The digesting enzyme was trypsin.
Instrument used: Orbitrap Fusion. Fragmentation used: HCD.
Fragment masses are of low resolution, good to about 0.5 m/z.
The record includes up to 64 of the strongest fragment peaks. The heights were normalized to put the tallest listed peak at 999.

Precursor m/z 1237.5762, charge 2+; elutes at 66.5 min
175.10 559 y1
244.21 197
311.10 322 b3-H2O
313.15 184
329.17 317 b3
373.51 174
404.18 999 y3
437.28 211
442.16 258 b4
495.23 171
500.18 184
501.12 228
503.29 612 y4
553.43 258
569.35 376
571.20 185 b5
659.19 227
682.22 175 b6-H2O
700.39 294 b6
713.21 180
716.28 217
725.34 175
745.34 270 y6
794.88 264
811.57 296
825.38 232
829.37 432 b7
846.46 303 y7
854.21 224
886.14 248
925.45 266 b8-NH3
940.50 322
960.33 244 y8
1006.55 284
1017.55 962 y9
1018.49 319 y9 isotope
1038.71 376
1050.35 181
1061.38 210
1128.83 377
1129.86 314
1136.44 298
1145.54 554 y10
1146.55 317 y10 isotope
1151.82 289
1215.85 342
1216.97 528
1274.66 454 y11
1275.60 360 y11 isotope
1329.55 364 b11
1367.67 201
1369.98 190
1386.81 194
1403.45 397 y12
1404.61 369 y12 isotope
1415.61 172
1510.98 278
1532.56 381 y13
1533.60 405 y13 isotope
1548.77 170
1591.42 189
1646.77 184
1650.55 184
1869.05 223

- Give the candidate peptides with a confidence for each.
  ISQLEEELEEEQGNTELVNDR [99%]

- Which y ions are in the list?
  y1, y3, y4, y6, y7, y8, y9, y10, y11, y12 and y13.

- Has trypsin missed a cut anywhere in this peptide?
  There are none.

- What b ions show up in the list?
  b3, b4, b5, b6, b7 and b11.